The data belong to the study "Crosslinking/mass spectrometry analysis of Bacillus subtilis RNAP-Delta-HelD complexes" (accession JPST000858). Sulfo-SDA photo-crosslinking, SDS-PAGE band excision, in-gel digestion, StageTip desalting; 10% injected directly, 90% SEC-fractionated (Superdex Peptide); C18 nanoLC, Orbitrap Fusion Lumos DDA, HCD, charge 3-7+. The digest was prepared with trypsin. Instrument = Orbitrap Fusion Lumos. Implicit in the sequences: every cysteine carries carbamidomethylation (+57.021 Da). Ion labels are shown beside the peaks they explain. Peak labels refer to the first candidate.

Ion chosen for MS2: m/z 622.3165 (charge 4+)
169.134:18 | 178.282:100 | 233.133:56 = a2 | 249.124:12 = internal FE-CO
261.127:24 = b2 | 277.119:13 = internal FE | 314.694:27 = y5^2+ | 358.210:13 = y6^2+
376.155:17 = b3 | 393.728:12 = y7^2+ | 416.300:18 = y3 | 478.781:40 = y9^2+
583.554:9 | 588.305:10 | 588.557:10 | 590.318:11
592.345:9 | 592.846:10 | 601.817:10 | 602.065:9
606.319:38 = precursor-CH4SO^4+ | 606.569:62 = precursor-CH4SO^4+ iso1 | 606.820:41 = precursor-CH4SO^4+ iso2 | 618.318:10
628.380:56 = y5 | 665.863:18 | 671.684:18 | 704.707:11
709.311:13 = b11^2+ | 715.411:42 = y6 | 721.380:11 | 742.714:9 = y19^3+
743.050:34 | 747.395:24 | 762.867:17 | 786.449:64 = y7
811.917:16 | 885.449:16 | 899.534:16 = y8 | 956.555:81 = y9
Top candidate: M[+15.9949]IDVNNFEYM[+15.9949]KIGLASPDKIR
Assignment confidence: 90%
Alternative assignments: nothing close
Elemental formula: C109H176N28O34S2
Cleavages seen: 9 of 20
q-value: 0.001
Stretches of unproven order: M1-I2, V4-K11, P17-D18, K19-R21